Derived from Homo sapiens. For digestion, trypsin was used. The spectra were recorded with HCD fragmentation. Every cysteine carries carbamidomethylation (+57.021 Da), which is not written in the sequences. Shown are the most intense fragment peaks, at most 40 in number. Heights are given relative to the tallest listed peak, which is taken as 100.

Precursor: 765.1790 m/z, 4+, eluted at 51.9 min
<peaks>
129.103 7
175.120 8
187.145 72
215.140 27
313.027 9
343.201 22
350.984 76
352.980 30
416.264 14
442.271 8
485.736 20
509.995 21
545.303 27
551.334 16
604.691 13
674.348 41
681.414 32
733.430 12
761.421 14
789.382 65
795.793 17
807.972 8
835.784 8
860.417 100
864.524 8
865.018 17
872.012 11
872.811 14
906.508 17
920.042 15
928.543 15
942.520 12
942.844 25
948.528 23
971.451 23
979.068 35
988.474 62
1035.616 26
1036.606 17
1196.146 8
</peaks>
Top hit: TLQVLIKQEIQRKSGYAIQADEEQLR
Conf.: 90%
Mods: none | Formula: C133H225N39O43 | Error: +8.2 ppm | Intensity explained: 62% | Bonds covered: 11 of 25 | Protein's organism: Homo sapiens
Marked peaks:
m/z 175.120: y1
m/z 187.145: a2
m/z 215.140: b2
m/z 343.201: b3
m/z 416.264: y3
m/z 442.271: b4
m/z 485.736: y8-H2O^2
m/z 545.303: y4
m/z 674.348: y5
m/z 733.430: b19^3
m/z 789.382: y6
m/z 860.417: y7
m/z 872.811: y22^3
m/z 948.528: y24^3
m/z 971.451: y8-NH3
m/z 979.068: b17^2
m/z 988.474: y8
m/z 1035.616: b18^2
m/z 1036.606: b9-NH3